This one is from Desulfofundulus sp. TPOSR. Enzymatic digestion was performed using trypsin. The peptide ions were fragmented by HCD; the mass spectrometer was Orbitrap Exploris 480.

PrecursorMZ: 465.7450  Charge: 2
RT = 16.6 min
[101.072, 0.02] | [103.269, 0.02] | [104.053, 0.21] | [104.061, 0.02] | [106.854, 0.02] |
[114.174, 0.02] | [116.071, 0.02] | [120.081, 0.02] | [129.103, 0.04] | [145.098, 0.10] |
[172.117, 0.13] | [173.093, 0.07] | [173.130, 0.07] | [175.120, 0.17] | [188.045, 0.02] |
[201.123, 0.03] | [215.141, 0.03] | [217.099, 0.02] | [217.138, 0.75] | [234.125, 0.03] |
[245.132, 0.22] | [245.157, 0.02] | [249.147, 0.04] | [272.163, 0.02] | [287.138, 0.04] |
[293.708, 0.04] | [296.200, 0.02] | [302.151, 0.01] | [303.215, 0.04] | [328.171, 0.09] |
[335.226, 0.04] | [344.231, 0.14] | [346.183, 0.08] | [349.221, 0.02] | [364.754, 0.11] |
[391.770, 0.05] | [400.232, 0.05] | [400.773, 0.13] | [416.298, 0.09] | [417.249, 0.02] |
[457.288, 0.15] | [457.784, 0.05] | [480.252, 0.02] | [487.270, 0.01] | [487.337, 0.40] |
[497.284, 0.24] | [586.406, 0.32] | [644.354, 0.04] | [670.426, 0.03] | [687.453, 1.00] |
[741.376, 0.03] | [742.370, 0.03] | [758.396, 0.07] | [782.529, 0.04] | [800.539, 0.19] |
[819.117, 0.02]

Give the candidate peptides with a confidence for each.
TANFPPQR
Confidence in the match: near certain, 99%

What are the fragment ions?
imm. Q = 101.072, imm. F = 120.081, a2 = 145.098, b2 = 173.093, y1 = 175.120, y4(2+) = 249.147, b3 = 287.138, y3 = 400.232, y4-NH3 = 480.252, y4 = 497.284, y5 = 644.354, y6-NH3 = 741.376, y6 = 758.396
Probable second peptide in the scan: MLTVAIKR (2+, m/z 466.29): b2 = 245.132, y2 = 303.215, b3 = 346.183, y3 = 416.298, y4 = 487.337, y5 = 586.406, y6 = 687.453, y7 = 800.539